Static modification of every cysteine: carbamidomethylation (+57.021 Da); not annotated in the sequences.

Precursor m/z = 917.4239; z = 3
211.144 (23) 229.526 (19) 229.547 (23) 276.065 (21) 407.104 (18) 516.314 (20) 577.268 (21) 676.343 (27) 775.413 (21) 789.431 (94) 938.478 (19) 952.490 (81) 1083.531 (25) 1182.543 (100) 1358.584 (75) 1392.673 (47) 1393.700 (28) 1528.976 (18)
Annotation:
516.31 → y(4)
775.41 → y(6)
938.48 → y(7)
1182.54 → y(9)
1392.67 → y(11)
577.27 → b(5)
676.34 → b(6)
789.43 → b(7)
952.49 → b(8)
1083.53 → b(9)
1358.58 → b(11)
211.14 → internal PI
276.07 → internal CD
407.10 → internal MCD
First choice: SRGFEVLYMCDPIDEYCVQQLK
How sure: 90%
Formula: C120H184N30O38S3
Matched intensity: 87%
Cleavages seen: 10 of 21
Source protein: Heat shock protein 90 (hsp-90, Q18688)
Position in protein: 483-504
Residues whose order the peaks leave open: S1-E5, C10-D11, P12-I13, D14-E15, C17-V18, Q19-K22

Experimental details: Organism(s): Caenorhabditis elegans. Digestion was done with trypsin. Instrument and fragmentation method: Q Exactive HF, HCD.